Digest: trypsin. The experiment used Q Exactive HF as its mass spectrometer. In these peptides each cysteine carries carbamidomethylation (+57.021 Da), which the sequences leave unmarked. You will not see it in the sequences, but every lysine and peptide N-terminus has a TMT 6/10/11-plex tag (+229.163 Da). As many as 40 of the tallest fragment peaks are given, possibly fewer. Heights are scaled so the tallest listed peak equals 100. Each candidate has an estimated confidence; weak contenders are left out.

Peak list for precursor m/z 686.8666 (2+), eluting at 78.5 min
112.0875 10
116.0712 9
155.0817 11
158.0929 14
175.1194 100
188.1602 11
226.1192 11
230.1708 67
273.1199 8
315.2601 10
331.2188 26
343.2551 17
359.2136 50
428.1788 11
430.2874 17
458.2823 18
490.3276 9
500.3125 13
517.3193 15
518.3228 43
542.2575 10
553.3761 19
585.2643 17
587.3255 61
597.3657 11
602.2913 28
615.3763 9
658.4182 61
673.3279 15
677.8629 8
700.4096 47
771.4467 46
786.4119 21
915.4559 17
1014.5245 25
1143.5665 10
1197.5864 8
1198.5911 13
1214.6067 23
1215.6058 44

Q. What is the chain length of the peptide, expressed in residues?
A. The peptide is 11 residues long.

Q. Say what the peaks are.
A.
112.0875	R-17 immonium
155.0817	internal-PG
158.0929	y1-17
175.1194	y1
226.1192	internal-APG
230.1708	intact tag
273.1199	y2-17
331.2188	a1
359.2136	b1
428.1788	internal-PGASD
430.2874	a2
458.2823	b2
585.2643	y6-17
587.3255	b3
602.2913	y6
673.3279	y7
677.8629	precursor-18^2
700.4096	b4
771.4467	b5
786.4119	y8
915.4559	y9
1014.5245	y10

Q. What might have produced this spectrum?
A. EVELAPGASDR
Match confidence: confident
Other contenders: n/a

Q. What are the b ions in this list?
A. b1, b2, b3, b4 and b5.

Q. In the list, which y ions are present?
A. y1, y6, y7, y8, y9 and y10.